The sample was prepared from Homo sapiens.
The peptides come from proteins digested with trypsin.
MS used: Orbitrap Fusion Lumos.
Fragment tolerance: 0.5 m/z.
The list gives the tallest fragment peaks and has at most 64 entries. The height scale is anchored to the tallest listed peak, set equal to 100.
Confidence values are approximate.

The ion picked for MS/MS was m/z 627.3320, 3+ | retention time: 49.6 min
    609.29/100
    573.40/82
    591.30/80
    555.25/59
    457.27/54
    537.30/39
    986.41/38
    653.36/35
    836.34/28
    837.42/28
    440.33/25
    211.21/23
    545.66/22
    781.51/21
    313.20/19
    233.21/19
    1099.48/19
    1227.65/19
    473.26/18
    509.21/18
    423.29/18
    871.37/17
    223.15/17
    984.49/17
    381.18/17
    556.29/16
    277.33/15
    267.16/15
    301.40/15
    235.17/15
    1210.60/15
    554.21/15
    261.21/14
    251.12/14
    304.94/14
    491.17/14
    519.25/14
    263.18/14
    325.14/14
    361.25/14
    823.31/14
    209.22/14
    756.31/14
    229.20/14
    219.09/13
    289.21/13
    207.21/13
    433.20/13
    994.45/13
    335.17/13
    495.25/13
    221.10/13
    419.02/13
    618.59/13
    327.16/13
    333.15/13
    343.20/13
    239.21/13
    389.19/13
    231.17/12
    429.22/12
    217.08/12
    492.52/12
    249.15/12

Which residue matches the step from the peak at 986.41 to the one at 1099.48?
The observed gap, 113.07, agrees with the residue mass of leucine or isoleucine (L/I), 113.08.

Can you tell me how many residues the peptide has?
It contains 16 residues.

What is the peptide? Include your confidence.
KLTNPVQLDDFDAYIK
Conf.: 99%

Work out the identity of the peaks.
423.29 = y3 | 609.29 = y5 | 756.31 = y6 | 871.37 = y7 | 986.41 = y8 | 1099.48 = y9 | 1227.65 = y10 | 343.20 = b3 | 457.27 = b4 | 229.20 = b4 2+ | 653.36 = b6 | 327.16 = b6 2+ | 781.51 = b7 | 591.30 = y5-H2O | 325.14 = b3-H2O | 537.30 = b5-NH3 | 429.22 = a4

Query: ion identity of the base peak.
The ion observed at m/z 609.29 is y5. It represents the last 5 residues (DAYIK), charge 1+.

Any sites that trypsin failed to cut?
1 skipped, after K1.

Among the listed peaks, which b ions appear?
b3, b4, b6 and b7.